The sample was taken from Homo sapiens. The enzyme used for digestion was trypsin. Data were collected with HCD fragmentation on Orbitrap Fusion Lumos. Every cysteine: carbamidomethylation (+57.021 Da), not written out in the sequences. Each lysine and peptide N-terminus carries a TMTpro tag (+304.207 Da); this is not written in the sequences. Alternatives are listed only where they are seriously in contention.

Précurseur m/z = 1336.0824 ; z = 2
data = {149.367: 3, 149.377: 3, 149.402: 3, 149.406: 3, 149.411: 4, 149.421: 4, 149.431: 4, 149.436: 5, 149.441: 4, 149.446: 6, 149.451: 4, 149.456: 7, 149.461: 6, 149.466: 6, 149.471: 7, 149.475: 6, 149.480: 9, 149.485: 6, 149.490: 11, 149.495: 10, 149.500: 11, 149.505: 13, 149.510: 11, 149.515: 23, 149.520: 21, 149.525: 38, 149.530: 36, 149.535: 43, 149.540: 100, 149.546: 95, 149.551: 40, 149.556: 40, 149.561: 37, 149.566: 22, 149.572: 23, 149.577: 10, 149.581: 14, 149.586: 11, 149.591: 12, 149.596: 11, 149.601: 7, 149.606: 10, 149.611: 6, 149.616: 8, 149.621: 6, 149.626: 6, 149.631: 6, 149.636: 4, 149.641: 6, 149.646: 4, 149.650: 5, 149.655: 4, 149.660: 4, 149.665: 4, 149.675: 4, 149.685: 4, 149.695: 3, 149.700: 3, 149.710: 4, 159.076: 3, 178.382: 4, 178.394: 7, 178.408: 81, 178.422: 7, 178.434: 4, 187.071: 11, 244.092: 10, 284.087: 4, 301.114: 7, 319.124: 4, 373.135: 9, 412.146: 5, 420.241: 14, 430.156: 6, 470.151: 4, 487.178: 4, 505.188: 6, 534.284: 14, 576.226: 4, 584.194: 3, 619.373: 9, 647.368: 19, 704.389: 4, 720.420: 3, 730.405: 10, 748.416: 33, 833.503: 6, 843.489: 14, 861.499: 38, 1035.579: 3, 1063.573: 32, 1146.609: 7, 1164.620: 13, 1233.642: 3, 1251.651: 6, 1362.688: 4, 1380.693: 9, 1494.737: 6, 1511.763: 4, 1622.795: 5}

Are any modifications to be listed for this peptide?
Yes, it carries oxidation on W6.

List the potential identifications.
DNLTLW(ox)TSENQGDEGDAGEGEN, 90%

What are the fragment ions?
y3	319.124
y5	505.188
y6	576.226
b1	420.241
b2	534.284
b3	647.368
b4	748.416
b5	861.499
b6	1063.573
b7	1164.620
b8	1251.651
b9	1380.693
b10	1494.737
b11	1622.795
y2-H2O	244.092
y3-H2O	301.114
y4-H2O	430.156
y5-H2O	487.178
b4-H2O	730.405
b5-H2O	843.489
b7-H2O	1146.609
b8-H2O	1233.642
b9-H2O	1362.688
a3	619.373
a4	720.420
a5	833.503
a6	1035.579
EGDA internal	373.135

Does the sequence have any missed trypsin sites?
No site was missed.

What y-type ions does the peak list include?
y3, y5 and y6.